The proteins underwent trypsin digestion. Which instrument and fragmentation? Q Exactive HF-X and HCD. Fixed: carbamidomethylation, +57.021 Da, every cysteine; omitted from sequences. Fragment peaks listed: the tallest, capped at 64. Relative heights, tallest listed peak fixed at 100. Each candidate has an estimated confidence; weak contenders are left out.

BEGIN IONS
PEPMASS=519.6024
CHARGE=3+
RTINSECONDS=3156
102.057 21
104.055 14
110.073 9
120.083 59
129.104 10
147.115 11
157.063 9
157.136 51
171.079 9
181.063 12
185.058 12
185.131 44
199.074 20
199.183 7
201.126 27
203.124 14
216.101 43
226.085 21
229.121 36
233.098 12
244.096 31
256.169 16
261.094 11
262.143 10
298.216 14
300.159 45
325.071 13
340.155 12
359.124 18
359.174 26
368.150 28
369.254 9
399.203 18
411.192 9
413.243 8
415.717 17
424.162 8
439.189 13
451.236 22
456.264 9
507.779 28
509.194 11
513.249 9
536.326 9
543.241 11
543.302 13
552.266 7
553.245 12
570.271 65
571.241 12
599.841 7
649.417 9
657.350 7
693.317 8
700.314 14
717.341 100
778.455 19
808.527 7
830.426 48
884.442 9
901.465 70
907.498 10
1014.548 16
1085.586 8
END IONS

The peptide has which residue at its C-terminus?
Residue: lysine (K).

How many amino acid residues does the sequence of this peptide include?
Peptide length = 14 residues.

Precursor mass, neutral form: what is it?
Multiplying (m/z − 1.00728) by 3 gives a neutral mass of 1555.785 Da.

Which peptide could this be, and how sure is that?
NEDLAIALFGNHDK (confidence 0.99)

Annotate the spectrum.
102.057 immonium E, 110.073 immonium H, 120.083 immonium F, 129.104 y1-H2O, 147.115 y1, 157.136 internal-LA-CO, 185.131 internal-LA, 201.126 internal-DL-CO, 216.101 a2, 226.085 b2-H2O, 229.121 internal-DL, 244.096 b2, 256.169 internal-AIA, 262.143 y2, 298.216 internal-LAI, 300.159 internal-DLA, 359.124 b3, 359.174 y6(2+), 369.254 internal-LAIA, 399.203 y3, 413.243 internal-DLAI, 415.717 y7(2+), 424.162 internal-GNHD, 451.236 y8(2+), 507.779 y9(2+), 513.249 y4, 543.302 y10(2+), 553.245 y5-NH3, 570.271 y5, 599.841 y11(2+), 657.350 y12(2+), 700.314 y6-NH3, 717.341 y6, 830.426 y7, 884.442 y8-NH3, 901.465 y8, 1014.548 y9, 1085.586 y10

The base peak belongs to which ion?
Ion y6 is the peak at m/z 717.341: the last 6 residues (FGNHDK), charge 1+.

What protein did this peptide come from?
PhoH-like protein (CKN69_09720, A0A2R8A032, Carnobacterium divergens), residues 15 to 28.